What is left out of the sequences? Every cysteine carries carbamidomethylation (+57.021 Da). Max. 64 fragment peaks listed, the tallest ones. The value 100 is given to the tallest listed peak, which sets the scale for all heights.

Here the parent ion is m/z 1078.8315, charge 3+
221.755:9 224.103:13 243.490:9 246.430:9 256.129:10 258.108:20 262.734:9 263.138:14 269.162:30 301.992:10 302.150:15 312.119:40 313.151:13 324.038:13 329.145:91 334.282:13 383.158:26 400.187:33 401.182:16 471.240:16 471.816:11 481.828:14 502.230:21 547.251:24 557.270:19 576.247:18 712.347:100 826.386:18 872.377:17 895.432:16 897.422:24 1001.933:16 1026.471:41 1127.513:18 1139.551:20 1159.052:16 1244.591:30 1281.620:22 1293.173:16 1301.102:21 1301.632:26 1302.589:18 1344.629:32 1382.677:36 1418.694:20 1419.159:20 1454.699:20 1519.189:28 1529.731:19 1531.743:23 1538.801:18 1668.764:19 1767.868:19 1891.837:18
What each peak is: internal-QE at 258.108; y2 at 269.162; b3-NH3 at 312.119; internal-PGSA at 313.151; b3 at 329.145; b4-NH3 at 383.158; b4 at 400.187; y4 at 471.240; b5 at 547.251; y7 at 712.347; y8 at 826.386; y9 at 897.422; y10 at 1026.471; y11 at 1139.551; y13 at 1281.620; y25++ at 1301.102; y26++ at 1344.629; y14 at 1382.677; y15 at 1529.731; y17 at 1767.868
ID: AQEAFSNGDFDTALTHFTAAIEANPGSAMLH
Certainty: almost certain
Chemical formula: C141H208N38O48S
Share of listed intensity explained: 54%
Backbone bonds with an ion: 15 of 30
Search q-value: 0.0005
Measured neutral mass: 3233.473 Da

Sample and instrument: Digestion: trypsin. The fragmentation method was HCD.